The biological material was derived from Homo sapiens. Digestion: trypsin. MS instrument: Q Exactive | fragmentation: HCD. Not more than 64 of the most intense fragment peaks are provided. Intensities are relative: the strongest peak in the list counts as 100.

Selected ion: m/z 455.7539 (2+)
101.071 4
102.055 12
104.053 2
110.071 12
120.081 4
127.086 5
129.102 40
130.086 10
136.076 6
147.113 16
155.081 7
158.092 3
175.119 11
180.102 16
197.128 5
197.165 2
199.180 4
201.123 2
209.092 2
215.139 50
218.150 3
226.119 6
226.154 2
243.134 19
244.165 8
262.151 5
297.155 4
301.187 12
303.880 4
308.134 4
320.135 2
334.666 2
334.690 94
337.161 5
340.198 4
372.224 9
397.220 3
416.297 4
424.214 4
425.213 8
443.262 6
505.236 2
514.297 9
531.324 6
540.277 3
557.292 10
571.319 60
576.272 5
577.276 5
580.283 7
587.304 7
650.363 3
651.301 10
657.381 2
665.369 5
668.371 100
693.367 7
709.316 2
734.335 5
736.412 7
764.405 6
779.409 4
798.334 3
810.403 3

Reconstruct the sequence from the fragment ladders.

Precursor m/z 455.7539 at 2+ works out to 909.493 Da neutral mass.

y series | from C-terminus | start H2O + H+ (19.018):
y1 147.113: +128.095 = K
y2 244.165: +97.052 = P
y3 301.187: +57.022 = G
y4 372.224: +71.037 = A
y5 443.262: +71.038 = A
y6 514.297: +71.035 = A
y7 571.319: +57.022 = G
y8 668.371: +97.052 = P
Subtracting the last y ion from MH+: 242.13 = possibly E + L/I, or K + N (order not shown)

What the steps support is <gap 242.13>PGAAAGPK; they leave the rest open.

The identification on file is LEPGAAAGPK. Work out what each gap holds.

242.13: LE, 242.127 by calculation
The peptide's calculated mass is 909.492 Da.

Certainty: confident
Fragment ions:
147.113: y1 +K
244.165: y2 +P
301.187: y3 +G
372.224: y4 +A
443.262: y5 +A
514.297: y6 +A
571.319: y7 +G
668.371: y8 +P
334.690: y8²⁺
243.134: b2 +LE
129.102: y1-H2O
130.086: y1-NH3
226.154: y2-H2O
779.409: y9-H2O
215.139: a2
127.086: int PG-CO
155.081: int PG
226.119: int PGA
297.155: int PGAA
425.213: int PGAAAG
102.055: imm(E)